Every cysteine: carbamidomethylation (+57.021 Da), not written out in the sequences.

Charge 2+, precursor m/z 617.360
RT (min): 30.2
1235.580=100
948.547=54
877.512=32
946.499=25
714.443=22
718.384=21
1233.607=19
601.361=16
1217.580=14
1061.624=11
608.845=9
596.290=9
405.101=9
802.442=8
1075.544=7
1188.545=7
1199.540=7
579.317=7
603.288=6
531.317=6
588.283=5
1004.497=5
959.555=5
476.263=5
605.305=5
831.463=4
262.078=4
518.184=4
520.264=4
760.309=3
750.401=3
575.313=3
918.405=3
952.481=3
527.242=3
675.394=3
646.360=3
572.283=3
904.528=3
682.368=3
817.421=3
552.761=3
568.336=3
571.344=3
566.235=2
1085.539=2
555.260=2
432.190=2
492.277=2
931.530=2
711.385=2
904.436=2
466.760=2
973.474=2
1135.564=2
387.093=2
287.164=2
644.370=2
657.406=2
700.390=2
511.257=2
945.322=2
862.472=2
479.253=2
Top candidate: TAIAYINLVQK, firm
Molecular formula: C57H96N14O16 | Calculated monoisotopic mass: 1232.7129 Da | Cleavages seen: 6 of 10 | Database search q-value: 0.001 | Measured neutral mass: 1232.705 Da | Peptide ends: one end was not made by the enzyme
Labelled peaks:
ion	m/z
y8	948.55
y7	877.51
y6	714.44
y5	601.36
y9	1061.62
precursor-17(2+)	608.85
y9(2+)	531.32
b9	959.56
b5	520.26
a5	492.28
y8-17	931.53

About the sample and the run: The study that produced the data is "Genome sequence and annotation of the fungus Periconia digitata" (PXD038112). The analysed material came from Periconia digitata. Conditions of this sample: strain: Y3 (CNCM I-4278); material: mycelium. The protease used was trypsin. Note that the instrument was timsTOF Pro.